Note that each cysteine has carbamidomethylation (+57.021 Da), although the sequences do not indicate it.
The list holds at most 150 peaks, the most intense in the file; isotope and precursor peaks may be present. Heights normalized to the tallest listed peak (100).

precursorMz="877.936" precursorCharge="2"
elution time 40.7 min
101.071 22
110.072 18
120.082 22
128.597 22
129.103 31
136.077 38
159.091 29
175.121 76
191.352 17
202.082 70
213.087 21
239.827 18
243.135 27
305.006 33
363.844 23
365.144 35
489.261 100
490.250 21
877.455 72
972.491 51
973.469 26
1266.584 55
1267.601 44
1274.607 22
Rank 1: SNYVYRPASLDQWR [90%]
PTMs: none
Calculated monoisotopic mass: 1753.8536 Da
Bond coverage: 5 of 13
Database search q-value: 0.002
Precursor neutral mass: 1753.857 Da
Order taken from the database: S1-N2, V4-R6, P7-D11, Q12-W13
Fragment annotation:
- immonium Q, 101.071
- immonium Y, 136.077
- immonium W, 159.091
- y1, 175.121
- b2, 202.082
- b3, 365.144
- y3, 489.261
- y8, 972.491
- y10-NH3, 1274.607

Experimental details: The specimen is from Mycobacterium tuberculosis. The sample: material: cells; medium: Middlebrook 7H9 with OADC; extract: whole-cell lysate, in-gel trypsin digest. The peptides come from proteins digested with trypsin. Which instrument? Q Exactive.